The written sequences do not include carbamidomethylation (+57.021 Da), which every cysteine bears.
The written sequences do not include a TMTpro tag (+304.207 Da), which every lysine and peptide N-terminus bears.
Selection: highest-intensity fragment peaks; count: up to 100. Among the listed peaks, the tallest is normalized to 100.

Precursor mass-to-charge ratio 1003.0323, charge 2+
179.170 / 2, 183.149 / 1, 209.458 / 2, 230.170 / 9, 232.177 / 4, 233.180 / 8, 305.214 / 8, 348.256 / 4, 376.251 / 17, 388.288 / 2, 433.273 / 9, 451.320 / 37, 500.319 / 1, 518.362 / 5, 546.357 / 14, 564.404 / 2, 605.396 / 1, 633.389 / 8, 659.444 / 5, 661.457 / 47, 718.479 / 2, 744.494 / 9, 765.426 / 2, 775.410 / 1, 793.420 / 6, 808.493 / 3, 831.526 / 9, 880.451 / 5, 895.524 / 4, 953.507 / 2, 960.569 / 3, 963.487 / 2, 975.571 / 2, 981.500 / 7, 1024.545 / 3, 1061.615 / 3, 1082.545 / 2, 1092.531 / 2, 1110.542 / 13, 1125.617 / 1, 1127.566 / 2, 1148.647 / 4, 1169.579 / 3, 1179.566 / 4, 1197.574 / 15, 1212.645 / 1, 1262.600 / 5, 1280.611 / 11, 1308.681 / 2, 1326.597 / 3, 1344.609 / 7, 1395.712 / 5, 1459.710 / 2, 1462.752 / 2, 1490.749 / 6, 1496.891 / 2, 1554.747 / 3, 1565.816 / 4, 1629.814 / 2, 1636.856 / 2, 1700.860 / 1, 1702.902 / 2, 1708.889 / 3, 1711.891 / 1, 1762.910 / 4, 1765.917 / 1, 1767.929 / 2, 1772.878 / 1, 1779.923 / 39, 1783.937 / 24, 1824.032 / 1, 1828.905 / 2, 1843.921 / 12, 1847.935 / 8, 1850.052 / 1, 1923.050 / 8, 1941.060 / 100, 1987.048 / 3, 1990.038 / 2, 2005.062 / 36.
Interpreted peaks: {"451.320": "y1 +K", "564.404": "y2 +I", "661.457": "y3 +P", "808.493": "y4 +M(+15.99)", "895.524": "y5 +S", "1125.617": "y7 +TE", "1212.645": "y8 +S", "1459.710": "y10 +SC", "1629.814": "y12 +GL", "376.251": "b1 +A", "433.273": "b2 +G", "546.357": "b3 +L", "633.389": "b4 +S", "793.420": "b5 +C", "880.451": "b6 +S", "981.500": "b7 +T", "1110.542": "b8 +E", "1197.574": "b9 +S", "1344.609": "b10 +M(+15.99)", "1554.747": "b12 +PI", "744.494": "y4-64", "831.526": "y5-64", "960.569": "y6-64", "1061.615": "y7-64", "1148.647": "y8-64", "1308.681": "y9-64", "1395.712": "y10-64", "1565.816": "y12-64", "775.410": "b5-18", "963.487": "b7-18", "1092.531": "b8-18", "1179.566": "b9-18", "1280.611": "b10-64", "1326.597": "b10-18", "1490.749": "b12-64", "348.256": "a1", "518.362": "a3", "605.396": "a4", "765.426": "a5", "953.507": "a7", "1082.545": "a8", "1169.579": "a9", "2005.062": "p", "305.214": "whole tag"}
Top hit: AGLSCSTESM(+15.99)PIK
Conf.: almost certain
Other contenders: none close
Monoisotopic mass: 2004.0517 Da | Bonds covered: 12 of 12

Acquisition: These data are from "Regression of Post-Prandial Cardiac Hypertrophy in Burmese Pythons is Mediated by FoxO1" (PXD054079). This one is from Python bivittatus. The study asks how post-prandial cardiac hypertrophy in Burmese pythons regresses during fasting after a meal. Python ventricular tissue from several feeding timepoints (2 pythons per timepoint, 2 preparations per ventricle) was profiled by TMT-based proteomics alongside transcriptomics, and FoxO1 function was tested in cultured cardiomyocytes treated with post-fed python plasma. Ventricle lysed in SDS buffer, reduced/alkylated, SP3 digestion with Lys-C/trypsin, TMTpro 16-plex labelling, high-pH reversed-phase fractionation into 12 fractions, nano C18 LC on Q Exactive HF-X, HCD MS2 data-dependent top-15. Recorded for this sample: material: heart ventricle tissue; mixed: pooled feeding timepoints (TMT multiplex). The protease used was trypsin. The data come from Q Exactive HF-X. Multiply charged fragments may be listed at their singly charged m/z, since the data were charge-deconvoluted.